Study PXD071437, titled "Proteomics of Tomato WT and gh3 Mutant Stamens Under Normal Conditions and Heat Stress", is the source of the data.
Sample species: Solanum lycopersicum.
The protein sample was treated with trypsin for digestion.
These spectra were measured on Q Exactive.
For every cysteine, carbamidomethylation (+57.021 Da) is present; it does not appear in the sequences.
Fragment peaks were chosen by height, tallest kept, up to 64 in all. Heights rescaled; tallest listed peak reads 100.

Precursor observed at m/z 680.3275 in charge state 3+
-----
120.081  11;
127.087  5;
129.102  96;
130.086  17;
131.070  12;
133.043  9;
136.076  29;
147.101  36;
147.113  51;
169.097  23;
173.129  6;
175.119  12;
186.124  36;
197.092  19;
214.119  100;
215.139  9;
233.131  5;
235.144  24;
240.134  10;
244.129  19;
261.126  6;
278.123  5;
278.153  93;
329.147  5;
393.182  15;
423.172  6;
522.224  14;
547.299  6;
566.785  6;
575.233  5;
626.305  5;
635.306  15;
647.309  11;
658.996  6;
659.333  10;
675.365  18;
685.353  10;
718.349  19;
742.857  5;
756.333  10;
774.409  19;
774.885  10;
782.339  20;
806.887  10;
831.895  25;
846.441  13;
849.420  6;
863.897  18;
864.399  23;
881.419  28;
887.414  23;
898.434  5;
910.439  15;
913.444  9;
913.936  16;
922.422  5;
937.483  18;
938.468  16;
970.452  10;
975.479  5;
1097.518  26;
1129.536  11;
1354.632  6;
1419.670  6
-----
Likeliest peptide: VNVDKESDLEKM[Oxidation]IEDMK
P(correct): 99%
Modifications: oxidation on M12 | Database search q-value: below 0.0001 | Species: Solanum lycopersicum | Order not shown by the fragments: D4-E6, S7-D8, L9-E10
Identified fragments: 214.119: b2, 129.102: y1-H2O, 278.153: y2, 147.113: y1, 186.124: a2, 881.419: b15^2, 831.895: y14-CH4SO^2, 887.414: b8, 864.399: y14^2 isotope, 782.339: y6, 197.092: y3^2, 718.349: y6-CH4SO, 244.129: internal-DK, 863.897: y14^2, 130.086: y1-NH3, 910.439: y7, 393.182: y3, 635.306: y5, 522.224: y4, 846.441: y7-CH4SO, 647.309: y16^3, 1129.536: b10, 970.452: y16^2, 659.333: precursor-CH4SO^3 isotope, 685.353: b6, 658.996: precursor-CH4SO^3, 1354.632: y11, 1419.670: y12-CH4SO, 261.126: y2-NH3, 975.479: y8-CH4SO, 329.147: internal-NVD